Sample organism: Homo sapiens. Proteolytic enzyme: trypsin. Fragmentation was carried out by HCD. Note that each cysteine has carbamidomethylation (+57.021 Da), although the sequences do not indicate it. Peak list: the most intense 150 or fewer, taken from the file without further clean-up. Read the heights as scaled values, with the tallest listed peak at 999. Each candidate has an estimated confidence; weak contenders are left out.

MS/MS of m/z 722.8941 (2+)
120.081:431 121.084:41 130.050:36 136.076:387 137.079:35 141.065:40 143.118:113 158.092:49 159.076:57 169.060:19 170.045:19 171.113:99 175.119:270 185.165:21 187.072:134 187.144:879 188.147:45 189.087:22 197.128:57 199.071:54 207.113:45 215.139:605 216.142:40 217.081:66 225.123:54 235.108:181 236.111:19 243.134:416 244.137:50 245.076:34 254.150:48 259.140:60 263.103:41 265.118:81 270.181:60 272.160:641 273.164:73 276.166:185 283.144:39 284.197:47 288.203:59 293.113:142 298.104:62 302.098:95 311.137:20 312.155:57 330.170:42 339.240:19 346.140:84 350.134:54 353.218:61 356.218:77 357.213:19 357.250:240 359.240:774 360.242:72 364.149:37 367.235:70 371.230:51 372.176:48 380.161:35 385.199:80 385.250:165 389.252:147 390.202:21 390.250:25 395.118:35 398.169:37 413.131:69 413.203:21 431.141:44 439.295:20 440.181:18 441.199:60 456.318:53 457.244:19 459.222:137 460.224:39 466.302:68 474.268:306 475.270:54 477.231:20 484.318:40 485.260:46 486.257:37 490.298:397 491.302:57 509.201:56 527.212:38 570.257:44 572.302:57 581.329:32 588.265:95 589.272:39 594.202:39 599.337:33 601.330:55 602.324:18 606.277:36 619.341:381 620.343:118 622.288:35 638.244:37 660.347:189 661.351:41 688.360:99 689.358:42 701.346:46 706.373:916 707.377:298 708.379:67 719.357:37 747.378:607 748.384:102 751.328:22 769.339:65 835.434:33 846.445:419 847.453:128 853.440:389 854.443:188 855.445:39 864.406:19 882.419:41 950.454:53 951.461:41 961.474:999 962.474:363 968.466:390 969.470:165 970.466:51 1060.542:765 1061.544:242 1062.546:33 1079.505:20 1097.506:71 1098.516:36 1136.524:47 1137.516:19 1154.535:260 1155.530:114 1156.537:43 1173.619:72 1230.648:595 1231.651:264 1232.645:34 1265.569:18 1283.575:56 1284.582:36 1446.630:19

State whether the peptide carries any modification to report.
Yes; deamidation on N10.

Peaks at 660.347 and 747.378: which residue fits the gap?
Here the gap is 87.031, a match for serine (S) with its residue mass of 87.032.

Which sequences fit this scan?
TLGLVDVSWN(+0.98)AIR (confidence 99%)

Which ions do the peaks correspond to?
  961.47 y8
  187.14 a2
  359.24 y3
  1060.54 y9
  272.16 b3
  747.38 y6
  215.14 b2
  1230.65 y11
  846.45 y7
  962.47 y8+i
  474.27 y4
  175.12 y1
  1231.65 y11+i
  1061.54 y9+i
  660.35 y5
  187.07 int(N(+0.98)A)
  847.45 y7+i
  143.12 int(LG-CO)
  748.38 y6+i
  171.11 int(LG)
  273.16 b3+i
  1173.62 y10
  360.24 y3+i
  367.24 b4-H2O
  466.30 b5-H2O
  270.18 int(GLV)
  288.20 y2
  159.08 int(N(+0.98)A-CO)
  197.13 b2-H2O
  475.27 y4+i
  456.32 a5
  158.09 y1-NH3
  254.15 b3-H2O
  284.20 int(LGL)
  188.15 a2+i
  661.35 y5+i
  216.14 b2+i
  484.32 b5
  1232.65 y11+2i
  1062.55 y9+2i
  599.34 b6
  581.33 b6-H2O
  457.24 y4-NH3

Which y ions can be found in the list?
y1, y2, y3, y4, y5, y6, y7, y8, y9, y10 and y11.